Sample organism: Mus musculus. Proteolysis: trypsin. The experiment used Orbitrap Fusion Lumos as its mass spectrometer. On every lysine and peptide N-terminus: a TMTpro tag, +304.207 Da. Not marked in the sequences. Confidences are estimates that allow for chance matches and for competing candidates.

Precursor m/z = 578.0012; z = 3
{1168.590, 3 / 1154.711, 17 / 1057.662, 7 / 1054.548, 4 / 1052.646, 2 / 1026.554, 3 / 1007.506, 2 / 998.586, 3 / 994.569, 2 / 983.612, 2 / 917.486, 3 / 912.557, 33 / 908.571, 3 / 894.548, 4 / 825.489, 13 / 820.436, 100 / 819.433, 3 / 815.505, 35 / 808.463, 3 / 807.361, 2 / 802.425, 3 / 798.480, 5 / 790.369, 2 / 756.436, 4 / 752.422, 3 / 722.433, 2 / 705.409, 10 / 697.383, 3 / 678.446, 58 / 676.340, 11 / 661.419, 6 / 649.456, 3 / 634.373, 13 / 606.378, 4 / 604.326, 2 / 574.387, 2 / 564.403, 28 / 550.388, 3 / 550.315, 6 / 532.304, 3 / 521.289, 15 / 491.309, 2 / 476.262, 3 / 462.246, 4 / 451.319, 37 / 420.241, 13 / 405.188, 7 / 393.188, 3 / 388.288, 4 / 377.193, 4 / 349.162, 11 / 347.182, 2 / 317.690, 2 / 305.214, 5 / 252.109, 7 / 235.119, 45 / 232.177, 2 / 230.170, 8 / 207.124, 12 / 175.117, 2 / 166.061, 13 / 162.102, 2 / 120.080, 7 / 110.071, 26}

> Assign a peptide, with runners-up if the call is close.
DTIADPHNLK
Confidence in the match: 0.99
Next best: none in contention

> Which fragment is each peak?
{"110.07": "imm H", "207.12": "internal PH-CO", "235.12": "internal PH", "252.11": "internal HN", "305.21": "whole tag", "349.16": "internal PHN", "420.24": "b1", "451.32": "y1", "462.25": "internal PHNL", "521.29": "b2", "564.40": "y2", "606.38": "a3", "634.37": "b3", "661.42": "y3-NH3", "678.45": "y3", "705.41": "b4", "798.48": "y4-NH3", "802.43": "b5-H2O", "815.51": "y4", "820.44": "b5", "912.56": "y5", "917.49": "b6", "1026.55": "a7", "1054.55": "b7", "1168.59": "b8"}

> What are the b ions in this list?
b1, b2, b3, b4, b5, b6, b7 and b8.

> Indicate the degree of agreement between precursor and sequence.
Expected m/z 578.0010; deviation +0.3 ppm.

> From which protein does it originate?
Oxaloacetate tautomerase Fahd2a, mitochondrial (Fahd2a, Q3TC72), residues 224 to 233.

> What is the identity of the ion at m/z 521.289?
Ion b2 is the peak at m/z 521.289: the first 2 residues (DT), charge 1+.